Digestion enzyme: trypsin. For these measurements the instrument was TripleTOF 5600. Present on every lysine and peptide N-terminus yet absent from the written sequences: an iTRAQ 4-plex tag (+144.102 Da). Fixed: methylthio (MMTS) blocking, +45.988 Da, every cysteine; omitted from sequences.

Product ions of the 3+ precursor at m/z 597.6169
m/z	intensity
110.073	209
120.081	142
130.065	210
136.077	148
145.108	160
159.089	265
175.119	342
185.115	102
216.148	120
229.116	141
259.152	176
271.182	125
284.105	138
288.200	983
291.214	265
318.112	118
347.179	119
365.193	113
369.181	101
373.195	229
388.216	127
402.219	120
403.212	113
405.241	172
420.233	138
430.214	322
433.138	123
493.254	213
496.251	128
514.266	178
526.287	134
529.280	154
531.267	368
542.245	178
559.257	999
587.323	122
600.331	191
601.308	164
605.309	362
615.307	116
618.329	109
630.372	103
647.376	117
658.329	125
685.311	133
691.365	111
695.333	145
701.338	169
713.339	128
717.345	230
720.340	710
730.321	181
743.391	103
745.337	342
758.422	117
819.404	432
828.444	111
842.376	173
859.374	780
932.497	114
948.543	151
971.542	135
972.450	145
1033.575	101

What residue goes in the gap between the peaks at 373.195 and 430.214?
The gap equals 57.019 and corresponds to glycine (G), which has a residue mass of 57.021.

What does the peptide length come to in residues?
A total of 14 residues.

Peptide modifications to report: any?
No, none.

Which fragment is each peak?
cleaved tag = 145.108; Imm-W = 159.089; y1 = 175.119; int. DI = 229.116; b1 = 259.152; y2 = 288.200; int. DMA = 318.112; b2 = 373.195; a3 = 402.219; b3 = 430.214; int. DMAD = 433.138; a4 = 531.267; b4 = 559.257; y5 = 605.309; y12-NH3 2+ = 701.338; a5 = 717.345; y6 = 720.340; b5 = 745.337; y7 = 819.404; b6 = 859.374; y8 = 932.497; b7 = 972.450

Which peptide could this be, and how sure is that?
NNGEWNLVDMADIR (99%)

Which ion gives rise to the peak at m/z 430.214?
Assignment for m/z 430.214: b3, i.e. the first 3 residues (NNG), charge 1+.

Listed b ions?
b1, b2, b3, b4, b5, b6 and b7.

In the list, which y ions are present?
y1, y2, y5, y6, y7 and y8.

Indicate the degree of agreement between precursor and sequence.
m/z (calc) = 597.6252; error = -14.0 ppm.